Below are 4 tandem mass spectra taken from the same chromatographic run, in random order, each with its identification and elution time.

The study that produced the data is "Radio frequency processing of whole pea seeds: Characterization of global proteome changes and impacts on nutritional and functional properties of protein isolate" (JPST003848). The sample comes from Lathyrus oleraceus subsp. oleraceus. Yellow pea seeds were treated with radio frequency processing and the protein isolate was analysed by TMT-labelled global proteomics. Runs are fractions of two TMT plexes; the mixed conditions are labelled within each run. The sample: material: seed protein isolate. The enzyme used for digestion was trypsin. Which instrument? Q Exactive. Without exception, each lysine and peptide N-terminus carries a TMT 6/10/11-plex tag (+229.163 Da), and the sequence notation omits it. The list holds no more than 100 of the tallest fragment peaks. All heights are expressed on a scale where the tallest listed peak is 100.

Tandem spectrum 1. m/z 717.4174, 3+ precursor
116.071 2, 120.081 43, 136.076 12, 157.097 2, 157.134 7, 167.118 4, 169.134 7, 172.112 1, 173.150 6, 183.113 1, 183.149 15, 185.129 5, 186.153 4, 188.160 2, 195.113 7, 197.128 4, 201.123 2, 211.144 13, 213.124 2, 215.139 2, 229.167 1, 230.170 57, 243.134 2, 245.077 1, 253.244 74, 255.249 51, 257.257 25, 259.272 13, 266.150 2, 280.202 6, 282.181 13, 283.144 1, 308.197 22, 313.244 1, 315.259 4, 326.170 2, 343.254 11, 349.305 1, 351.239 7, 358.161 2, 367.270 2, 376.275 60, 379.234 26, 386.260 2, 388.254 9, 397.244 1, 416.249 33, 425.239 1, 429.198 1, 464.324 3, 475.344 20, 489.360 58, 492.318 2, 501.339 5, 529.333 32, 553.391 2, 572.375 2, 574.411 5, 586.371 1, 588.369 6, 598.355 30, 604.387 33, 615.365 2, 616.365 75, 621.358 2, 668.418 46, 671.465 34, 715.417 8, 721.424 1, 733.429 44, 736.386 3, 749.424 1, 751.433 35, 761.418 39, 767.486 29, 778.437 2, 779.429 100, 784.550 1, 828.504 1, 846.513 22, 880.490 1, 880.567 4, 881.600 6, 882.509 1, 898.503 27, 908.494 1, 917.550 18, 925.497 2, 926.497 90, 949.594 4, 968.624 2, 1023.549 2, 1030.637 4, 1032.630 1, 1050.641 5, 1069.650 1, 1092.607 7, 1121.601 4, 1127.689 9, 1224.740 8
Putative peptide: WLSYFPPLAIEDLK (prob. 0.99)
Assignments: F immonium (120.08) | Y immonium (136.08) | int LA-CO (157.13) | int PP-CO (167.12) | int LS-H2O (183.11) | int PL-CO (183.15) | int LA (185.13) | int PP (195.11) | int LS (201.12) | int PL (211.14) | int IE-CO (215.14) | cleaved tag (230.17) | int IE (243.13) | int ED (245.08) | int PLA (282.18) | int PPL (308.20) | int IED (358.16) | y1 (376.28) | int PPLA (379.23) | a1 (388.25) | b1 (416.25) | int AIED (429.20) | y2 (489.36) | int PPLAI (492.32) | a2 (501.34) | b2 (529.33) | y3-H2O (586.37) | a3 (588.37) | b3-H2O (598.36) | y3 (604.39) | b3 (616.37) | int PPLAIE (621.36) | y4-H2O (715.42) | y4 (733.43) | a4 (751.43) | b4-H2O (761.42) | b4 (779.43) | y5-H2O (828.50) | y5 (846.51) | a5 (898.50) | b5-H2O (908.49) | y6 (917.55) | b5 (926.50) | b6 (1023.55) | y7 (1030.64) | y8 (1127.69) | y9 (1224.74)
Probably co-isolated: LPLDVISTLSPLPVVK [z=3] - y2 (475.34) | b3 (553.39) | y3 (574.41) | b4 (668.42) | y4 (671.47) | b5 (767.49) | y5 (784.55) | b6 (880.57) | y6 (881.60)
Elution time: 96.6 minutes

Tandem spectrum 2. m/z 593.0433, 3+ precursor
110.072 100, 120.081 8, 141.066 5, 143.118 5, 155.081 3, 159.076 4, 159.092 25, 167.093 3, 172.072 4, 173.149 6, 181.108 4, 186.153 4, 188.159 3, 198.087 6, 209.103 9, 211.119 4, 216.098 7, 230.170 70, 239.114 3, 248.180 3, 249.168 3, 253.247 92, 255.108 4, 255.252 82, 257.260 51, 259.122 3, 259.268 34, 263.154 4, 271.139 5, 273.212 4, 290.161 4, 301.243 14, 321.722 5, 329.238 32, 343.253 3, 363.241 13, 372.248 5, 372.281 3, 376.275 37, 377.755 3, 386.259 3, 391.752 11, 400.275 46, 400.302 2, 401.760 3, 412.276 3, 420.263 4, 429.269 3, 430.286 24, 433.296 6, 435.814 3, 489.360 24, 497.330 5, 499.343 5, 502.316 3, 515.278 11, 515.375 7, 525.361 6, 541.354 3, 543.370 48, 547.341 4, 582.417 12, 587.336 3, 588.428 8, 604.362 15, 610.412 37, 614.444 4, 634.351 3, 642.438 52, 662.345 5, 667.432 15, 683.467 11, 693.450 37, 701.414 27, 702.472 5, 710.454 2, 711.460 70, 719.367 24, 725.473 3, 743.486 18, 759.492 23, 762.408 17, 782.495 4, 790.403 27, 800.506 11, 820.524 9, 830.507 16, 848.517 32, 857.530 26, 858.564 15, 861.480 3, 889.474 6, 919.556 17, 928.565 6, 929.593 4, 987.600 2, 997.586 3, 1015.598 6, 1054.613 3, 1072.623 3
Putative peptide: VAPLTHAVGNVLK (prob. 0.99)
Assignments: H immonium (110.07) | cleaved tag (230.17) | int VGN (271.14) | a1 (301.24) | b1 (329.24) | a2 (372.28) | y1 (376.28) | b2 (400.28) | y2 (489.36) | b3 (497.33) | a4 (582.42) | y3 (588.43) | b4 (610.41) | a5 (683.47) | b5-H2O (693.45) | y4 (702.47) | b5 (711.46) | y5 (759.49) | a6 (820.52) | b6-H2O (830.51) | b6 (848.52) | y6 (858.56) | b7 (919.56) | y7 (929.59)
Elution time: 54.1 minutes

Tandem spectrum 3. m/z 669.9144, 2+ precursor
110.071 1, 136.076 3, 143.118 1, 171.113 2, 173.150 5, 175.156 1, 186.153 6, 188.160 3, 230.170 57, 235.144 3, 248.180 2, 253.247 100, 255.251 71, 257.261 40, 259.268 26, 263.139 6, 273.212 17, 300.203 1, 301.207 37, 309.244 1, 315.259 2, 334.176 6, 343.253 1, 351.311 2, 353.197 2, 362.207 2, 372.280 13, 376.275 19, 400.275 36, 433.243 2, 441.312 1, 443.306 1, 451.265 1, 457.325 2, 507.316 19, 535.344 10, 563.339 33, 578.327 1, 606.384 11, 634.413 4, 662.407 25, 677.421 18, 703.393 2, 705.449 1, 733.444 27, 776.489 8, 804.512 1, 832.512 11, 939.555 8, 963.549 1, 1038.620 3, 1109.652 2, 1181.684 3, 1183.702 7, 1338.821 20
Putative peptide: AVYVAVMK (prob. 0.99)
Assignments: Y immonium (136.08) | int VA-CO (143.12) | int VA (171.11) | cleaved tag (230.17) | int VY-CO (235.14) | int VY (263.14) | a1 (273.21) | b1 (301.21) | int YVA (334.18) | int VYV (362.21) | a2 (372.28) | y1 (376.28) | b2 (400.28) | int VYVA (433.24) | y2 (507.32) | a3 (535.34) | b3 (563.34) | y3 (606.38) | a4 (634.41) | b4 (662.41) | y4 (677.42) | a5 (705.45) | b5 (733.44) | y5 (776.49) | a6 (804.51) | b6 (832.51) | y6 (939.56) | b7 (963.55) | y7 (1038.62) | prec (1338.82)
Elution time: 54.8 minutes

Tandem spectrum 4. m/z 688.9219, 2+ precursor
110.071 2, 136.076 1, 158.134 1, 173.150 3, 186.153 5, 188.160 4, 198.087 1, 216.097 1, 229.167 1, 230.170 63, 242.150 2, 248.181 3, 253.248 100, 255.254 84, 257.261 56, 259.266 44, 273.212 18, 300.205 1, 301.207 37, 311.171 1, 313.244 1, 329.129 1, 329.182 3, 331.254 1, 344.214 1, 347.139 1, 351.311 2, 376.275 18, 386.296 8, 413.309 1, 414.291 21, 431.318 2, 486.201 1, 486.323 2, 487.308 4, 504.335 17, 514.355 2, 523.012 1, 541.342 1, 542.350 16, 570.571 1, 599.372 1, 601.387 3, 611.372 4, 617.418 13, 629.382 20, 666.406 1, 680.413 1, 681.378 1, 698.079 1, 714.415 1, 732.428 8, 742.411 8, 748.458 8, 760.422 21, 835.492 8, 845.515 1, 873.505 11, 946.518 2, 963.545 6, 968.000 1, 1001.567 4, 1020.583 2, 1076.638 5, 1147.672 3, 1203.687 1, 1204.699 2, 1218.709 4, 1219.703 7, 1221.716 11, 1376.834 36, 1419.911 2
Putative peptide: AIQSMIQK (prob. 0.99)
Assignments: cleaved tag (230.17) | a1 (273.21) | b1 (301.21) | int IQS-H2O (311.17) | int QSM-H2O (329.13) | int IQS (329.18) | int QSM (347.14) | y1 (376.28) | a2 (386.30) | b2 (414.29) | y2-H2O (486.32) | y2-NH3 (487.31) | y2 (504.34) | a3 (514.36) | b3 (542.35) | a4 (601.39) | b4-H2O (611.37) | y3 (617.42) | b4 (629.38) | prec-NH3(2+) (680.41) | a5 (732.43) | b5-H2O (742.41) | y4 (748.46) | b5 (760.42) | y5 (835.49) | a6 (845.52) | b6 (873.51) | y6-NH3 (946.52) | y6 (963.55) | b7 (1001.57) | y7 (1076.64) | prec (1376.83)
Elution time: 49.3 minutes